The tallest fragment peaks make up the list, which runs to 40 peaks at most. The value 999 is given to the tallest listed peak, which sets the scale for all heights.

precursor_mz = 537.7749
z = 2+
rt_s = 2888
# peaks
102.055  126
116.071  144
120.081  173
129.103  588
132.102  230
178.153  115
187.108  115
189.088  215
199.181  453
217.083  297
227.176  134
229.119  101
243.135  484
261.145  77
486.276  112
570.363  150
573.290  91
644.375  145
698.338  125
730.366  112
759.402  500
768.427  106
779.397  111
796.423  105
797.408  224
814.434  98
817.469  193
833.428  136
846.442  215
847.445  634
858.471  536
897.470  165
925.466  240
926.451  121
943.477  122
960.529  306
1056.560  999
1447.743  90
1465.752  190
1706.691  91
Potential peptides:
  SEVDEQVRL: firm, 99%
Precursor error: -0.1 ppm
Source protein: AMP deaminase 3 (AMPD3, Q01432)
Position in protein: 11-19
Measured neutral mass: 1073.535 Da
Order not shown by the fragments: S1-E2, E5-R8
Assignments: imm(E) = 102.055 | y1 = 132.102 | a2 = 189.088 | b2 = 217.083 | y5 = 644.375 | y6 = 759.402 | y7 = 858.471

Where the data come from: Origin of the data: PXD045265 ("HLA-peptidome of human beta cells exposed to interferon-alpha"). The sample under study is from Homo sapiens. Sample details: strain: ECN90 beta-cell line; material: pancreatic beta cells; treatment: interferon-alpha; fraction: odd HPLC fractions pool. No protease step here; the peptides were measured undigested. The instrument used was Q Exactive HF.